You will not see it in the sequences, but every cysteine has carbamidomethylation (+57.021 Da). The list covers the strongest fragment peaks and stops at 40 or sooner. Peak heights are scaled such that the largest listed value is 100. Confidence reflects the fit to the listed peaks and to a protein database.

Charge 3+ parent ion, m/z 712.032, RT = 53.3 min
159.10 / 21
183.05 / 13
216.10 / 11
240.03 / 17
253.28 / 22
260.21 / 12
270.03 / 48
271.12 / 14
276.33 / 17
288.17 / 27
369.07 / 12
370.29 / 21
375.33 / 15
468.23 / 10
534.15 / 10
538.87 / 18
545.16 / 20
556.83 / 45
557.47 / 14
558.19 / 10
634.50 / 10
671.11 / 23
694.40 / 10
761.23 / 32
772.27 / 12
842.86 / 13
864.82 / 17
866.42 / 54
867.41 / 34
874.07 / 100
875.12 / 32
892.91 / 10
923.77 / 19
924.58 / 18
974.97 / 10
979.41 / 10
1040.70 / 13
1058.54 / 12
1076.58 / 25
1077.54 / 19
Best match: WTVPEKDGGSPITNYIVEK via the M+1 peak (80%); alternatively something unlisted (20%)
Precursor neutral mass: 2133.074 Da (M+1 peak)
Peak assignments:
159.10,immonium W
260.21,a2
270.03,b2-H2O
276.33,y2
288.17,b2
375.33,y3
538.87,y9^2
634.50,b12^2
761.23,y14^2
866.42,y7
867.41,y7 M+1
874.07,y16^2
923.77,y17^2
979.41,y8
1076.58,y9
1077.54,y9 M+1

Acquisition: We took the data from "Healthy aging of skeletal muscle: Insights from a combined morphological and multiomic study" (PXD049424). Source organism: Homo sapiens. Sample details: material: skeletal muscle biopsy; clinical group: healthy (no neuromuscular disorder); extract: whole tissue protein lysate, tryptic digest. Proteolytic enzyme: trypsin. Instrument = Orbitrap Fusion Lumos; fragmentation = HCD. MS2 resolution: low (0.5 m/z tolerance).